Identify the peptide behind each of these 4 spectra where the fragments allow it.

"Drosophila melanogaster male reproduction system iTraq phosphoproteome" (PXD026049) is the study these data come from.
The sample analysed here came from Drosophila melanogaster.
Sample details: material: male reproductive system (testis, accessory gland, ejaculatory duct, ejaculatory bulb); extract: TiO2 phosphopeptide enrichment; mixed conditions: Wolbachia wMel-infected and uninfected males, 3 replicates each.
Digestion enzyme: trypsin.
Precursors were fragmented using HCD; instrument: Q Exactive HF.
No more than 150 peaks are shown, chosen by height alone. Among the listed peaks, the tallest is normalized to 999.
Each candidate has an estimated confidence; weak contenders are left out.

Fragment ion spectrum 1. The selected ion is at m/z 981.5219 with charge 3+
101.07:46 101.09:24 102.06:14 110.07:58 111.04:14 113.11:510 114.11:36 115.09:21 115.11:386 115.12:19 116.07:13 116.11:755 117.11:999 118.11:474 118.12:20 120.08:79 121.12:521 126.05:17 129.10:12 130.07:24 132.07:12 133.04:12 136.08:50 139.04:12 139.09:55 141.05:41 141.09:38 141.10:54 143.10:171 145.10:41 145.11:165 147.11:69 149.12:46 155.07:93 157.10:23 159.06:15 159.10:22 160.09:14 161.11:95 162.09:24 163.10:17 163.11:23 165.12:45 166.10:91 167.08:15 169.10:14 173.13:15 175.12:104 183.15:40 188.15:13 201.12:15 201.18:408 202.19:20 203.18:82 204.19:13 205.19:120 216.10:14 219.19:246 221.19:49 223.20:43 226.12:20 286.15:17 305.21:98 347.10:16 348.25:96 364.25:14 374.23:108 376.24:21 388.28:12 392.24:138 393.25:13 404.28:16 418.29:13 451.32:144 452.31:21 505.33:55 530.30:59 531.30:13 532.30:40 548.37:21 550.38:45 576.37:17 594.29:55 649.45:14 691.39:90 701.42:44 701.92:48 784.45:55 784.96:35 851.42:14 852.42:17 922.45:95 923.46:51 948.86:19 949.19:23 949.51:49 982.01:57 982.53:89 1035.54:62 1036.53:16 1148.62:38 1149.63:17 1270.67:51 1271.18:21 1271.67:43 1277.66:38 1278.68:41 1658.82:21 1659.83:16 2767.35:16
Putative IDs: {"(itraq8)-SIADC(cam)AILEPS(ph)PERLQEVVK(itraq8)": "high"}
Modifications: an iTRAQ 8-plex tag on the N-terminus, carbamidomethylation on C5, phosphorylation on S11 and an iTRAQ 8-plex tag on K20
Molecular formula: C111[13C]14H213N32[15N]2O42PS
Theoretical neutral mass: 2941.5445 Da
Observed mass: 2941.544 Da
Assignments: 101.07 = imm. Q, 102.06 = imm. E, 113.11 = reporter ion, 114.11 = reporter ion, 115.11 = reporter ion, 115.12 = reporter ion, 116.11 = reporter ion, 117.11 = reporter ion, 118.11 = reporter ion, 118.12 = reporter ion, 121.12 = reporter ion, 133.04 = imm. C(cam), 305.21 = intact tag, 347.10 = internal-ADC(cam), 364.25 = a1, 392.24 = b1, 393.25 = b1 iso1, 451.32 = y1, 505.33 = b2, 548.37 = a3, 550.38 = y2, 576.37 = b3, 649.45 = y3, 691.39 = b4, 701.42 = y9^2+, 701.92 = y9^2+ iso1, 784.45 = y11-98^2+, 784.96 = y11-98^2+ iso1, 851.42 = b5, 922.45 = b6, 923.46 = b6 iso1, 948.86 = precursor-98^3+, 949.19 = precursor-98^3+ iso1, 1035.54 = b7, 1036.53 = b7 iso1, 1148.62 = b8, 1149.63 = b8 iso1, 1277.66 = b9

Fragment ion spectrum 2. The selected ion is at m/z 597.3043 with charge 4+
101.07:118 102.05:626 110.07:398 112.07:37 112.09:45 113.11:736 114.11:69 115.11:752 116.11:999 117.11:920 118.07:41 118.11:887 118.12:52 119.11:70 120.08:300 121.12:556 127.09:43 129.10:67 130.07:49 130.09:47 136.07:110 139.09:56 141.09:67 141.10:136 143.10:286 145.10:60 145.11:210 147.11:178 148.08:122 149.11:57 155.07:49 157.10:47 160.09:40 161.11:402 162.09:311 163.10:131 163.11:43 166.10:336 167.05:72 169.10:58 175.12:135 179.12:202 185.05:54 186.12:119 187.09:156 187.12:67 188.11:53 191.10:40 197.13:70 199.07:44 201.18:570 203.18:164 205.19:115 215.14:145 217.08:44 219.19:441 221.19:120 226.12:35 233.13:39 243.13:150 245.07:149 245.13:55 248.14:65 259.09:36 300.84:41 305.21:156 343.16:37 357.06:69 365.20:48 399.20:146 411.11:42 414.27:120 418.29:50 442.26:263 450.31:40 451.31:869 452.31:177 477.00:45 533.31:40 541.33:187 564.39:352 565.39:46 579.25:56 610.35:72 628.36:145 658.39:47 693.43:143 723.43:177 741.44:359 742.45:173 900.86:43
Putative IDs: {"(itraq8)-HVSLPS(ph)DSEDELELK(itraq8)": "low", "(itraq8)-HVSLPSDS(ph)EDELELK(itraq8)": "low"}
Observed mass: 2385.188 Da
Assignments under the best match: 102.05 = imm. E, 110.07 = imm. H, 113.11 = reporter ion, 114.11 = reporter ion, 115.11 = reporter ion, 116.11 = reporter ion, 117.11 = reporter ion, 118.11 = reporter ion, 118.12 = reporter ion, 119.11 = reporter ion, 121.12 = reporter ion, 305.21 = intact tag, 414.27 = a1, 442.26 = b1, 451.31 = y1, 452.31 = y1 iso1, 541.33 = b2, 564.39 = y2, 565.39 = y2 iso1, 610.35 = b3-18, 628.36 = b3, 693.43 = y3, 723.43 = b4-18, 741.44 = b4, 742.45 = b4 iso1

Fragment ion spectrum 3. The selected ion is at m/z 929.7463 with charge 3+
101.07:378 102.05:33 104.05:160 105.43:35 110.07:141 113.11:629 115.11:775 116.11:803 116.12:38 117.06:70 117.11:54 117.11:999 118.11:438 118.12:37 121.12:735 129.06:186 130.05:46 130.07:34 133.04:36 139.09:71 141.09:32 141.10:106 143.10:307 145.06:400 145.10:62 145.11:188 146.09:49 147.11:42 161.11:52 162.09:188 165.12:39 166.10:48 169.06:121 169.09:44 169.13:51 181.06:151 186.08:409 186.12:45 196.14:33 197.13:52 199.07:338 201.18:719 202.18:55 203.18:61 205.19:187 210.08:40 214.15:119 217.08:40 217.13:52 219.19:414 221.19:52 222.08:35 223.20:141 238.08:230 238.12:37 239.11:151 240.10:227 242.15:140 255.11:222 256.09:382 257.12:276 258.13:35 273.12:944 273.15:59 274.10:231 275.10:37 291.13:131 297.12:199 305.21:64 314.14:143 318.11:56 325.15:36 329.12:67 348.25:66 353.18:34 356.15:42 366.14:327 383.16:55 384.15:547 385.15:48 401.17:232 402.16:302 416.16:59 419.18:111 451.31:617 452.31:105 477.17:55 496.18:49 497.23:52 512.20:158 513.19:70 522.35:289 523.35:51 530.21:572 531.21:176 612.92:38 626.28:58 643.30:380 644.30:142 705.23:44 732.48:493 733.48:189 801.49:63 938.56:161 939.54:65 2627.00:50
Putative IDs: {"(ac)-SSGQQLMADSPAC(cam)SSSDHS(ph)PLAK(itraq8)": "medium"}
Observed mass: 2786.217 Da
Assignments: 101.07 = imm. Q, 102.05 = a1, 104.05 = imm. M, 110.07 = imm. H, 113.11 = reporter ion, 115.11 = reporter ion, 116.11 = reporter ion, 116.12 = reporter ion, 117.11 = reporter ion, 117.11 = reporter ion, 118.11 = reporter ion, 118.12 = reporter ion, 121.12 = reporter ion, 130.05 = b1, 133.04 = imm. C(cam), 199.07 = b2-18, 217.08 = b2, 255.11 = internal-SGQ-18, 256.09 = b3-18, 273.12 = internal-SGQ, 274.10 = b3, 275.10 = b3 iso1, 314.14 = internal-GQQ, 318.11 = internal-MAD, 329.12 = internal-PAC(cam), 384.15 = b4-18, 385.15 = b4-18 iso1, 401.17 = internal-SGQQ, 402.16 = b4, 416.16 = internal-SPAC(cam), 451.31 = y1, 452.31 = y1 iso1, 512.20 = b5-18, 513.19 = b5-17, 522.35 = y2, 523.35 = y2 iso1, 530.21 = b5, 531.21 = b5 iso1, 643.30 = b6, 644.30 = b6 iso1, 732.48 = y4, 733.48 = y4 iso1, 801.49 = y5-98, 938.56 = y6-98

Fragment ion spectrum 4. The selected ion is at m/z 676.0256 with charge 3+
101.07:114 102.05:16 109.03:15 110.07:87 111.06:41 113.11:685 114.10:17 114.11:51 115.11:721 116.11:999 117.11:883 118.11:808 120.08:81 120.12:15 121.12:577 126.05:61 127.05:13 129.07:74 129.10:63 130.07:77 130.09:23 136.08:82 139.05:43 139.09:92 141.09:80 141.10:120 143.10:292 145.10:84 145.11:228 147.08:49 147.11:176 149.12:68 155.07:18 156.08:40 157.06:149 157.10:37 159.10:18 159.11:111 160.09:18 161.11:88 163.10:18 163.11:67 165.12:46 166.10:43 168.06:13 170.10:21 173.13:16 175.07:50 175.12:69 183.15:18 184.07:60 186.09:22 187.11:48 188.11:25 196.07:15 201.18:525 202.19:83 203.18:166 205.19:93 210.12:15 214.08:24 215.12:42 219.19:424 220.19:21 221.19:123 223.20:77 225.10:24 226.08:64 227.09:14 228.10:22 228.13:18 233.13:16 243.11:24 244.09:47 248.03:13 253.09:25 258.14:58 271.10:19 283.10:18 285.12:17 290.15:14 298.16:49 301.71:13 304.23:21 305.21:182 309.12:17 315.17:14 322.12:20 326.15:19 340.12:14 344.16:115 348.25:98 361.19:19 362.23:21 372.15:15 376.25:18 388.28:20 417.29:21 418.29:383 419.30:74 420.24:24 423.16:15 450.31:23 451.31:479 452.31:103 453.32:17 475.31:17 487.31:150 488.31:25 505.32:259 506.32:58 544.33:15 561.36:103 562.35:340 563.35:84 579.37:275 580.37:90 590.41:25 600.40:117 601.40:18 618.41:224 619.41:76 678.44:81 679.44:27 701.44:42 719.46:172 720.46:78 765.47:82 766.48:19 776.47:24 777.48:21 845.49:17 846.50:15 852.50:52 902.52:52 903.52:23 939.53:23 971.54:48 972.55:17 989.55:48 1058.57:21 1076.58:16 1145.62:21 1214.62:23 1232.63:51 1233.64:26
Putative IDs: {"(itraq8)-LSITGS(ph)GSSSSVQK(itraq8)": "medium", "(itraq8)-LSITGSGS(ph)SSSVQK(itraq8)": "very low"}
Observed mass: 2025.055 Da
Assignments under the best match: 101.07 = imm. Q, 113.11 = reporter ion, 114.10 = reporter ion, 114.11 = reporter ion, 115.11 = reporter ion, 116.11 = reporter ion, 117.11 = reporter ion, 118.11 = reporter ion, 120.12 = reporter ion, 121.12 = reporter ion, 305.21 = intact tag, 315.17 = internal-SVQ, 418.29 = b1, 419.30 = b1 iso1, 451.31 = y1, 452.31 = y1 iso1, 453.32 = y1 iso2, 487.31 = b2-18, 488.31 = b2-18 iso1, 505.32 = b2, 506.32 = b2 iso1, 561.36 = y2-18, 562.35 = y2-17, 563.35 = y2-17 iso1, 579.37 = y2, 580.37 = y2 iso1, 590.41 = a3, 600.40 = b3-18, 601.40 = b3-18 iso1, 618.41 = b3, 619.41 = b3 iso1, 678.44 = y3, 679.44 = y3 iso1, 701.44 = b4-18, 719.46 = b4, 720.46 = b4 iso1, 765.47 = y4, 776.47 = b5, 777.48 = b5 iso1, 845.49 = b6-98, 852.50 = y5, 902.52 = b7-98, 903.52 = b7-98 iso1, 939.53 = y6, 989.55 = b8-98, 1076.58 = b9-98